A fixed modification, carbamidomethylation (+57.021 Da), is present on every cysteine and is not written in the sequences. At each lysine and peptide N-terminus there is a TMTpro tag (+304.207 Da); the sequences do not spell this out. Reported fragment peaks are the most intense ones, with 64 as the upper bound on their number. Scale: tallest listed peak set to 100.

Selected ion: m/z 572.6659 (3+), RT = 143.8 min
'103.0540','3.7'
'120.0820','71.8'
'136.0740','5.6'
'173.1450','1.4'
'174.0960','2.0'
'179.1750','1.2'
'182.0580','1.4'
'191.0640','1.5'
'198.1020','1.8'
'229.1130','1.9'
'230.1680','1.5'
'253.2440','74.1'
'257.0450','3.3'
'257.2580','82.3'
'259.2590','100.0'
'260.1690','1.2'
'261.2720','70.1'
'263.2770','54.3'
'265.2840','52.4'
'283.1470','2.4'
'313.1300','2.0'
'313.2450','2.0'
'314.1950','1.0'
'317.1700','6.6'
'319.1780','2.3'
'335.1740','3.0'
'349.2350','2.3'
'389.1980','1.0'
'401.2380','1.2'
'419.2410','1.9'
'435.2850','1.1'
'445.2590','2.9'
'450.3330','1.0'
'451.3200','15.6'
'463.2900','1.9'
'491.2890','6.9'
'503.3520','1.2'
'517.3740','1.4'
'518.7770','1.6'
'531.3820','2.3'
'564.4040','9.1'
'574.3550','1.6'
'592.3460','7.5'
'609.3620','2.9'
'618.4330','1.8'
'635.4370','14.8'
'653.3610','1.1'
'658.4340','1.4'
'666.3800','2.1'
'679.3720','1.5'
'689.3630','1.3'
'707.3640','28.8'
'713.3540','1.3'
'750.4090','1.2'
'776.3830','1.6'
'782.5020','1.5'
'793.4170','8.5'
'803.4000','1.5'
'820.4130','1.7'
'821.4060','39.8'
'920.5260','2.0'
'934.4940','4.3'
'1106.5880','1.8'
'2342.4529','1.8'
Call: WTDNIFAIK - 90%
PTMs: only the fixed ones; Chemical formula: C69[13C]14H128N14[15N]4O20; Precursor mass error: -8.4 ppm; Organism: Cricetulus griseus; Precursor neutral mass: 1714.976 Da; Residues the ladder does not order: none
Fragment assignments: imm. F = 120.0820, b4 = 821.4060, b3 = 707.3640, y1 = 451.3200, y3 = 635.4370, y2 = 564.4040, a4 = 793.4170, b2 = 592.3460, b1 = 491.2890, b5 = 934.4940, a1 = 463.2900, y4 = 782.5020, b4-H2O = 803.4000, a3 = 679.3720, b3-H2O = 689.3630

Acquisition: Organism: Cricetulus griseus. Sample conditions: run type: fraction series; strain: CHO-K1 GS; material: cells; extract: tryptic peptides, high pH reversed-phase fraction; fraction: fraction 4. Digested with trypsin. Instrument of acquisition: timsTOF Pro.